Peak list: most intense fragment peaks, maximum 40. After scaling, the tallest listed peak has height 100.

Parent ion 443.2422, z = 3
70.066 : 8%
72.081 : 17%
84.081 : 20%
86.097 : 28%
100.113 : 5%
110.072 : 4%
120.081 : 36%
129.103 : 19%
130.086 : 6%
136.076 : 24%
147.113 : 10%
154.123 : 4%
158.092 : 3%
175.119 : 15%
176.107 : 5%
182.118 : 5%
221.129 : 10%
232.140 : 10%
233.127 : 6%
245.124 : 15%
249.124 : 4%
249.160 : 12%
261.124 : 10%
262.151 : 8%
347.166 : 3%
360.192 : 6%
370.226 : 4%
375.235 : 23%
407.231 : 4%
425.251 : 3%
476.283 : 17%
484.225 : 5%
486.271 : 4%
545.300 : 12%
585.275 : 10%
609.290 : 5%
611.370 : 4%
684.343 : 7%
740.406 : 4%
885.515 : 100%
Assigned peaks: y1 +R = 175.119, y2 +G = 232.140, y3 +D = 347.166, y4 +H = 484.225, y5 +T = 585.275, y6 +V = 684.343, y1-NH3 = 158.092, internal-VPY = 360.192, imm. P = 70.066, imm. V = 72.081, imm. K-NH3 = 84.081, imm. H = 110.072, imm. Y = 136.076
Best candidate: KGVPYVVTHDGR 0.99
Molecular formula: C59H94N18O17
Share of listed intensity explained: 27%
Backbone bonds with an ion: 6 of 11
Source protein: Small ribosomal subunit protein eS4B (RPS4B, P0CX36)
Measured neutral mass: 1326.705 Da
Stretches of unproven order: K1-V6

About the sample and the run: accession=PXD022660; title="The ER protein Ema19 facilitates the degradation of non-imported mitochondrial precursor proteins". Organisms in this study: Chlamydomonas reinhardtii and Saccharomyces cerevisiae. Conditions of this sample: material: cell lysate; medium: full medium with 2% glucose; extract: GFP-Trap co-immunoprecipitation, on-bead tryptic digest. Digestion of the proteins employed trypsin. Acquisition was done on Q Exactive HF. Multiply charged fragments may be listed at their singly charged m/z, since the data were charge-deconvoluted.